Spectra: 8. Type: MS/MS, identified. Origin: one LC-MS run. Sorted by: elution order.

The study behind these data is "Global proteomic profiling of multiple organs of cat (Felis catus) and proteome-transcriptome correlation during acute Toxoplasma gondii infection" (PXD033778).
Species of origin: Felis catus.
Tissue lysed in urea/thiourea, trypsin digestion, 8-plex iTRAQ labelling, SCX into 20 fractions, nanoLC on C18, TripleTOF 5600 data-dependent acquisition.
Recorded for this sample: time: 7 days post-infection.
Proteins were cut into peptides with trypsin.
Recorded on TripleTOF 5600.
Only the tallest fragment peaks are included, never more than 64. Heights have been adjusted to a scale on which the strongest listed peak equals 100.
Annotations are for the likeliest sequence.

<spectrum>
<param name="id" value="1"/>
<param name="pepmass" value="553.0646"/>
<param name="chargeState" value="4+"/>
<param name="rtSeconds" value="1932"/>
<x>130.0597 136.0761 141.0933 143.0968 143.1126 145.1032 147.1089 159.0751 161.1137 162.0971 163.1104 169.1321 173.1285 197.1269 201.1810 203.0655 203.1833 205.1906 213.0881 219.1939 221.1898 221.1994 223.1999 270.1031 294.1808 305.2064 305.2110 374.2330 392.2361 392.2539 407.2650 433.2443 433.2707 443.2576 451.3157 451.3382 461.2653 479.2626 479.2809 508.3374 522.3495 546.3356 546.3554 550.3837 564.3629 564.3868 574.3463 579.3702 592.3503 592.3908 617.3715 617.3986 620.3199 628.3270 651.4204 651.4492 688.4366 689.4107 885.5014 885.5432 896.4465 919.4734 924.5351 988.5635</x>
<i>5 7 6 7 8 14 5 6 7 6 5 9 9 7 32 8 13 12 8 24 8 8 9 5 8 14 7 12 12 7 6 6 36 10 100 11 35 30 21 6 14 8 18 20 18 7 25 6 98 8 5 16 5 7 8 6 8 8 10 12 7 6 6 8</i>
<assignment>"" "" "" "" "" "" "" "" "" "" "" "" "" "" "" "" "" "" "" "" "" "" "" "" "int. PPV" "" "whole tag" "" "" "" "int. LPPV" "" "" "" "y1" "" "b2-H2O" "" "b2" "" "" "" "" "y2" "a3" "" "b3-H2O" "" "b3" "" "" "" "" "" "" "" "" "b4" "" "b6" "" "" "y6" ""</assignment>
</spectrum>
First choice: [iTRAQ8plex]-SSLPPVLGTESDATVK[iTRAQ8plex] [0.90]
Modifications: an iTRAQ 8-plex tag on the N-terminus and an iTRAQ 8-plex tag on K16
Molecular formula: C83[13C]14H165N23[15N]2O32
Precursor error: -7.7 ppm
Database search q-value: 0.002
Order taken from the database: S1-S2, P5-V6, L7-E10, S11-T14

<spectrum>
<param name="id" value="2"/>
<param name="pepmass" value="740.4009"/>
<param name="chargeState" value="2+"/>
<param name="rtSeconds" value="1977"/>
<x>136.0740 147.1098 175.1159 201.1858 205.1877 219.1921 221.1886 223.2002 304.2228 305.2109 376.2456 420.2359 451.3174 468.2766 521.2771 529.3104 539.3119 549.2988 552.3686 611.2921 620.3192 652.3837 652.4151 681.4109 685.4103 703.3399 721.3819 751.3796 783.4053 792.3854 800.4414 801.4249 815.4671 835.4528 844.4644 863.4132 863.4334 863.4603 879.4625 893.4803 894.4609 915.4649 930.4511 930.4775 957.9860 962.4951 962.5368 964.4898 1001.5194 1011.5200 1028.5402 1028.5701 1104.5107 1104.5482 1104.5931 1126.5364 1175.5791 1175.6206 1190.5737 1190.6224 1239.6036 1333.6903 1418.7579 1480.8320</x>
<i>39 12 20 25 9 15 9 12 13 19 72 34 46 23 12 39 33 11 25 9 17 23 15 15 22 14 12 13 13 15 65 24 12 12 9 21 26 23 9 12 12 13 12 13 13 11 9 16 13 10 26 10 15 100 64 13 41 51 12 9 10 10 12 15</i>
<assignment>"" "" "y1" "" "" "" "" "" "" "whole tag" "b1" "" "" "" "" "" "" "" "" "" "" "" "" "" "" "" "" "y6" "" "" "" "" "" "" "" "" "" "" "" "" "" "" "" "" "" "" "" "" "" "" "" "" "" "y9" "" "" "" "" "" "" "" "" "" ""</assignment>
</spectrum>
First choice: [iTRAQ8plex]-APQQWATFAR [0.90]
Modifications: an iTRAQ 8-plex tag on the N-terminus
Molecular formula: C61[13C]7H102N19[15N]O17
Precursor error: -4.4 ppm
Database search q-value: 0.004
Order taken from the database: P2-Q4, W5-A9

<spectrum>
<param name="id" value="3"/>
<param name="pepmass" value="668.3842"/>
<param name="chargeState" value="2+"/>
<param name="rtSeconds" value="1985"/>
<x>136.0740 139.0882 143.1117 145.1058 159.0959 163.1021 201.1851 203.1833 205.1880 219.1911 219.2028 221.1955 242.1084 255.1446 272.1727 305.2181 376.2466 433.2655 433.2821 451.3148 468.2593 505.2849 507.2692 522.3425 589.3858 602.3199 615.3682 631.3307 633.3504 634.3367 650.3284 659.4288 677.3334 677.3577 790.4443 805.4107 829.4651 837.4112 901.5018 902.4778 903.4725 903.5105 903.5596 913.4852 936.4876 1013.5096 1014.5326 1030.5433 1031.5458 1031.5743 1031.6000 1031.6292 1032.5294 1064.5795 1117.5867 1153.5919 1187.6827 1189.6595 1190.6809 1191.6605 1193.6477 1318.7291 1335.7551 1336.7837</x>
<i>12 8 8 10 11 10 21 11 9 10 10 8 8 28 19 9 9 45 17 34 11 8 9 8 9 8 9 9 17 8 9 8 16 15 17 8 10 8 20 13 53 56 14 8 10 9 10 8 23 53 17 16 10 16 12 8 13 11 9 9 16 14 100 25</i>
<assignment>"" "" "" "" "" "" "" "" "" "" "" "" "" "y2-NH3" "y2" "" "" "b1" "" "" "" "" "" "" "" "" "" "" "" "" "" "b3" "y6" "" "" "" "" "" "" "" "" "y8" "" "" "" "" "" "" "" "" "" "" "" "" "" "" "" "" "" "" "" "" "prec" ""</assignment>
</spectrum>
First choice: [iTRAQ8plex]-QLLSFGNPR [0.85]
Modifications: an iTRAQ 8-plex tag on the N-terminus
Molecular formula: C53[13C]7H98N17[15N]O16
Precursor error: -5.6 ppm
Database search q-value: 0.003
Order taken from the database: S4-N7, P8-R9

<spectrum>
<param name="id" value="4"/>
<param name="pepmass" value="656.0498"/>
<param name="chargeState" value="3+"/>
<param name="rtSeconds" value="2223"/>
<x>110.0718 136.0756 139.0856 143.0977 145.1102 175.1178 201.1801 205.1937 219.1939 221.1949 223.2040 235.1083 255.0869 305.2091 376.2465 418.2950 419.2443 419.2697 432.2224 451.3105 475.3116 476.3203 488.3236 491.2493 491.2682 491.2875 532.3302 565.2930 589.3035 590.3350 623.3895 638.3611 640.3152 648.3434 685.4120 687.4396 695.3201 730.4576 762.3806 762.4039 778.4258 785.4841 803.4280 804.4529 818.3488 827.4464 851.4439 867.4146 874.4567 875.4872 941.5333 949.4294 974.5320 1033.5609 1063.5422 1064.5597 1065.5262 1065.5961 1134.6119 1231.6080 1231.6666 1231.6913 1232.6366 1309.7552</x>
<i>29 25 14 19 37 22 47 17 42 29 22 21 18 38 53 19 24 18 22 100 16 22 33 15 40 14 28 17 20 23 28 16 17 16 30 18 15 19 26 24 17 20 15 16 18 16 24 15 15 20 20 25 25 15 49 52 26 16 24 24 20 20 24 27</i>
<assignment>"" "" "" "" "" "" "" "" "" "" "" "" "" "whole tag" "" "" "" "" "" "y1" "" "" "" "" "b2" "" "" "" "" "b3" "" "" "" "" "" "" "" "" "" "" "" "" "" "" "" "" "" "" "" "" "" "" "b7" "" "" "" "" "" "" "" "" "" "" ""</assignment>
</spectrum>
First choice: [iTRAQ8plex]-GEVVDAVVTQVNK[iTRAQ8plex] [0.90]
Modifications: an iTRAQ 8-plex tag on the N-terminus and an iTRAQ 8-plex tag on K13
Molecular formula: C72[13C]14H148N22[15N]2O27
Precursor error: -4.1 ppm
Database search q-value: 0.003
Order taken from the database: G1-E2, V4-V7, V8-N12

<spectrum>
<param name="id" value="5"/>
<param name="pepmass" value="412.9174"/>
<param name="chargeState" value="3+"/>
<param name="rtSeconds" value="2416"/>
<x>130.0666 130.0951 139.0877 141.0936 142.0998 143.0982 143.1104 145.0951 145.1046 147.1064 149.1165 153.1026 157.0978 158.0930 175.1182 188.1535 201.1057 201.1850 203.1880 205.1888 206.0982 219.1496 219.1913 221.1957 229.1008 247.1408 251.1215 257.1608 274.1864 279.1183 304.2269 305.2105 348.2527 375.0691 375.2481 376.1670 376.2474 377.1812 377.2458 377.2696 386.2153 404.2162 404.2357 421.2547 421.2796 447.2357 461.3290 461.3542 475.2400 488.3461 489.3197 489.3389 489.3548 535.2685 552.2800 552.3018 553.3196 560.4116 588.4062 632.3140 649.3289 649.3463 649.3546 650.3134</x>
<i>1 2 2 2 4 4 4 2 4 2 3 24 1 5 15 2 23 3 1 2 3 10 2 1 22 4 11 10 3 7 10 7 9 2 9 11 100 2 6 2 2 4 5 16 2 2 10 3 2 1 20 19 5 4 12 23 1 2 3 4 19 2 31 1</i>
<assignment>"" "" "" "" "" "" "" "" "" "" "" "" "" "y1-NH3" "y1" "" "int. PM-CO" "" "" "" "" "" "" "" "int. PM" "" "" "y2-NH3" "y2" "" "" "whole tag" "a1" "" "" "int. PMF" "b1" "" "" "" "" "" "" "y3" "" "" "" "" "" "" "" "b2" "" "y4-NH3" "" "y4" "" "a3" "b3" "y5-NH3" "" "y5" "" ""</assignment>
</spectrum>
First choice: [iTRAQ8plex]-ALVPMFVR [0.99]
Modifications: an iTRAQ 8-plex tag on the N-terminus
Molecular formula: C51[13C]7H97N14[15N]O12S
Precursor error: -5.1 ppm
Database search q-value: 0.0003
Order taken from the database: none

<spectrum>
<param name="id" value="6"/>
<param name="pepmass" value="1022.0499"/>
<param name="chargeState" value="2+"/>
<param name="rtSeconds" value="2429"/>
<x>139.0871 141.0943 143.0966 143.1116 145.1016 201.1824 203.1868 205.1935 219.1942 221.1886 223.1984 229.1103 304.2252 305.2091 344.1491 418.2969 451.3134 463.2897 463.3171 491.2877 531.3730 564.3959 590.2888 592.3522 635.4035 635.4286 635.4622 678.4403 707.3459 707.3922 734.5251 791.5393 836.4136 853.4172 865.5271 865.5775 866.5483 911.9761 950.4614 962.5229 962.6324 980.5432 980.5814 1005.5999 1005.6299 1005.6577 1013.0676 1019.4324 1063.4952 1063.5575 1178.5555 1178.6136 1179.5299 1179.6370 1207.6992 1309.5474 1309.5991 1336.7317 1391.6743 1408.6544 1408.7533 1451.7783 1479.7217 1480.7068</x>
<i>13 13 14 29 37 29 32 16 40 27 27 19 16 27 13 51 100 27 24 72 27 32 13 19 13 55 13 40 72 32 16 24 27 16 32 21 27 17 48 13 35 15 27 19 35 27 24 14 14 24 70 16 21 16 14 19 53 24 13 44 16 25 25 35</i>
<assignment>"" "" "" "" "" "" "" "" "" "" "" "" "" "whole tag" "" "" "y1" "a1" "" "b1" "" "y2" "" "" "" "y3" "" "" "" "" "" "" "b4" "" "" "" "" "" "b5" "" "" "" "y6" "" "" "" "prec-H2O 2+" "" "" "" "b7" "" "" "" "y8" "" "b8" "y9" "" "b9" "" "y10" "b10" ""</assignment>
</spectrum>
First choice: [iTRAQ8plex]-WTDENIDMVALK[iTRAQ8plex] [0.99]
Modifications: an iTRAQ 8-plex tag on the N-terminus and an iTRAQ 8-plex tag on K12
Molecular formula: C77[13C]14H147N21[15N]2O27S
Precursor error: -5.6 ppm
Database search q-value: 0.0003
Order taken from the database: none

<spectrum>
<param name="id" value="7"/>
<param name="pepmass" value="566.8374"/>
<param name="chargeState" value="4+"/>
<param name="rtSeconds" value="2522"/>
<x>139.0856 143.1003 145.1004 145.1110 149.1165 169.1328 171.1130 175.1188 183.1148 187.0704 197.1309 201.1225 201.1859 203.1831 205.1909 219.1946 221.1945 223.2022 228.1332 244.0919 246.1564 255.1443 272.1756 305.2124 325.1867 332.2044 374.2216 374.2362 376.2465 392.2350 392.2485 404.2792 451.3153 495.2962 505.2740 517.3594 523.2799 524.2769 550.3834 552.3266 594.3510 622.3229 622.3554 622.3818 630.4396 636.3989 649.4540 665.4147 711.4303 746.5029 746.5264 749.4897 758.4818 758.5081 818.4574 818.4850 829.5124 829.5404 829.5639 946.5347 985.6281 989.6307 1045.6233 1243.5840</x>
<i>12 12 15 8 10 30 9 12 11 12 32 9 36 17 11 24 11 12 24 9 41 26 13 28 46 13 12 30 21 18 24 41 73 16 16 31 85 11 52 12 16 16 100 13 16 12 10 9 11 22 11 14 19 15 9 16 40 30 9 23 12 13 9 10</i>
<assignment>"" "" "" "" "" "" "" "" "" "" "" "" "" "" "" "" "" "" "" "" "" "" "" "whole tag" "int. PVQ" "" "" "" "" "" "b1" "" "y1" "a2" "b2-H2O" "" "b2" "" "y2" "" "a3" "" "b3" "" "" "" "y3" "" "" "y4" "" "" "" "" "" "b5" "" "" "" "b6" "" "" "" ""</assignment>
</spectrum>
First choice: [iTRAQ8plex]-SMVPVQVQLTMPVVK[iTRAQ8plex] [0.99]
Modifications: an iTRAQ 8-plex tag on the N-terminus and an iTRAQ 8-plex tag on K15
Molecular formula: C88[13C]14H178N24[15N]2O26S2
Precursor error: -2.3 ppm
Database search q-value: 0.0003
Order taken from the database: P4-V5, V7-M11

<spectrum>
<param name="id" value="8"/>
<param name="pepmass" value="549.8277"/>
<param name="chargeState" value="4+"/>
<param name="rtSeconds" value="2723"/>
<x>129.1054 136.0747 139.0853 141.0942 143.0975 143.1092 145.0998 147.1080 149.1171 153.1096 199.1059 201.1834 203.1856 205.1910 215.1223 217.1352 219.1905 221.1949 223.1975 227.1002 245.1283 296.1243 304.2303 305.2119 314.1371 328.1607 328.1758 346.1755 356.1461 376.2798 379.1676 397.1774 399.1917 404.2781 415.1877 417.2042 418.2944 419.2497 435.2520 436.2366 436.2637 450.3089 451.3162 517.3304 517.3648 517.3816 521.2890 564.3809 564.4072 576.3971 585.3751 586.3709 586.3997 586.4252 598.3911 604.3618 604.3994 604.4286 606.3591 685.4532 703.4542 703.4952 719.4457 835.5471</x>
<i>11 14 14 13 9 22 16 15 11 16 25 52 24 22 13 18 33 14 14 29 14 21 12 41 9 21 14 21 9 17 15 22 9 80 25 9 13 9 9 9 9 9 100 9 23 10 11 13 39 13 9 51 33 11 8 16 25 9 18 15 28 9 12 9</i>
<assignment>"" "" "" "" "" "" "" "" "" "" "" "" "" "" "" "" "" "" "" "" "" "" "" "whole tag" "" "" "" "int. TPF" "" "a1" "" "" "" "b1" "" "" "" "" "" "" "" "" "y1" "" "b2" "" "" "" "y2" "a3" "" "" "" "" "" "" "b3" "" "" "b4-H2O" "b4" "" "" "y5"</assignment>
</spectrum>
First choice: [iTRAQ8plex]-VLSVPESTPFTAVLK[iTRAQ8plex] [0.99]
Modifications: an iTRAQ 8-plex tag on the N-terminus and an iTRAQ 8-plex tag on K15
Molecular formula: C88[13C]14H170N22[15N]2O28
Precursor error: -9.5 ppm
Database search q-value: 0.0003
Order taken from the database: P5-F10, T11-V13